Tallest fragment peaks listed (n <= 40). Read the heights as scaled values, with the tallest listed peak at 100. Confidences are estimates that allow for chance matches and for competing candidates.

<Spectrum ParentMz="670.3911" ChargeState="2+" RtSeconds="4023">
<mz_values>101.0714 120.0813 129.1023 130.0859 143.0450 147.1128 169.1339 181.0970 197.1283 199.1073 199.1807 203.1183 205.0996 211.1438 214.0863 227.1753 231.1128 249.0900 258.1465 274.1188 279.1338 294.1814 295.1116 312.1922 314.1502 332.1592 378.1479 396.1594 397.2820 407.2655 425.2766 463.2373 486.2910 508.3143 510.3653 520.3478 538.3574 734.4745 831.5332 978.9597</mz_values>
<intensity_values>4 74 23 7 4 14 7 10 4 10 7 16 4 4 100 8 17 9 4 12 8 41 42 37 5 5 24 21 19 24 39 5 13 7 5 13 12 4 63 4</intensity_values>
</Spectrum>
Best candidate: FM(+15.99)TIPTLILFK (confidence 0.99)
Molecular formula: C66H106N12O15S
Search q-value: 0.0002
Source protein: Thioredoxin, selenocysteine-containing (TPE_0582, S5ZYG1)
Observed mass: 1338.768 Da
Residues the ladder does not order: F1-M2, T6-L7
Marked peaks: [(147.1128, "y1"), (294.1814, "y2"), (407.2655, "y3"), (520.3478, "y4"), (734.4745, "y6"), (831.5332, "y7"), (295.1116, "b2"), (396.1594, "b3"), (129.1023, "y1-18"), (130.0859, "y1-17"), (231.1128, "b2-64"), (332.1592, "b3-64"), (378.1479, "b3-18"), (181.0970, "internal-PT-18"), (199.1073, "internal-PT"), (199.1807, "internal-LI-28"), (211.1438, "internal-IP"), (227.1753, "internal-LI"), (249.0900, "internal-M(+15.99)T"), (312.1922, "internal-TIP"), (425.2766, "internal-IPTL"), (538.3574, "internal-PTLIL"), (120.0813, "immonium F")]

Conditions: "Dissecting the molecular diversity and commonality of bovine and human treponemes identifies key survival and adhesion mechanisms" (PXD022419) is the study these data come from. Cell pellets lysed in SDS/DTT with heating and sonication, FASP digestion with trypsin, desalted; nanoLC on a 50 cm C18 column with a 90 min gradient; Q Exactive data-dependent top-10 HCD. Recorded for this sample: organism: Treponema pedis; material: cell pellet. The proteins were cleaved with trypsin. The mass spectrometer used for acquisition was Q Exactive.